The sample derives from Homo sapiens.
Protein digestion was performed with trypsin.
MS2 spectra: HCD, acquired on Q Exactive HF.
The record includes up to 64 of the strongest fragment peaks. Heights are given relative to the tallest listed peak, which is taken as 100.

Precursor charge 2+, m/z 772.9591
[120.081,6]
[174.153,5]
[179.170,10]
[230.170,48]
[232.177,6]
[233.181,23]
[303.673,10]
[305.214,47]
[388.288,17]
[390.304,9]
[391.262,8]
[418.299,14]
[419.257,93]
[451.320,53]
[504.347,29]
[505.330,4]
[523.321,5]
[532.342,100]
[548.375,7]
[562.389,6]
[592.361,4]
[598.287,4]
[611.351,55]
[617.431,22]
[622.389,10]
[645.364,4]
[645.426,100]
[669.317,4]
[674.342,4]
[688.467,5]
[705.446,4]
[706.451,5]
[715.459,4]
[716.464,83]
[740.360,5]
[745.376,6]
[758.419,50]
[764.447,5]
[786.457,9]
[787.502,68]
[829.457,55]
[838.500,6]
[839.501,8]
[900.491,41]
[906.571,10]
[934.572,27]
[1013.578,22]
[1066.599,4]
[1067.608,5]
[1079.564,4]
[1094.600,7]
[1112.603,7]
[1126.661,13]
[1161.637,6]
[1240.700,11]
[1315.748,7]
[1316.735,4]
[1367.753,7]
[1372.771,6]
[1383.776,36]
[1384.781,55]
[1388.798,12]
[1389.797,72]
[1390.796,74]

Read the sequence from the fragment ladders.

The precursor at m/z 772.9591 with charge 2+ has a neutral mass of 1543.904 Da.

y fragments, read from the C-terminus, starting with one water and one proton (19.018):
y1 451.320: +432.302 = K(+304.21)
y2 611.351: +160.031 = C(+57.02)
y3 758.419: +147.068 = F
y4 829.457: +71.038 = A
y5 900.491: +71.034 = A
y6 1013.578: +113.087 = L/I
y7 1126.661: +113.083 = L/I
Final y -> MH+: 418.25 = N with the terminal +304.21

b series, read from the N-terminus, starting from a proton (1.007):
b1 419.257: +418.250 = N with the terminal +304.21
b2 532.342: +113.085 = L/I
b3 645.426: +113.084 = L/I
b4 716.464: +71.038 = A
b5 787.502: +71.038 = A
b6 934.572: +147.070 = F
b7 1094.600: +160.028 = C(+57.02)
Last b ion to MH+ minus water: 432.30 = K(+304.21)

With a calculated mass of 1543.904 Da, [TMTpro]-NLLAAFC[Carbamidomethyl]K[TMTpro] is the matched peptide. The ladders do not distinguish L from I.

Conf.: 0.99
Peak identities:
* 645.43 = b3
* 532.34 = b2
* 419.26 = b1
* 716.46 = b4
* 787.50 = b5
* 611.35 = y2
* 829.46 = y4
* 451.32 = y1
* 758.42 = y3
* 305.21 = cleaved tag
* 900.49 = y5
* 504.35 = a2
* 934.57 = b6
* 617.43 = a3
* 1013.58 = y6
* 1126.66 = y7
* 906.57 = a6
* 391.26 = a1
* 1094.60 = b7
* 120.08 = immonium F
* 764.45 = precursor-17(2+)
* 688.47 = a4
* 1067.61 = a7+i
* 1066.60 = a7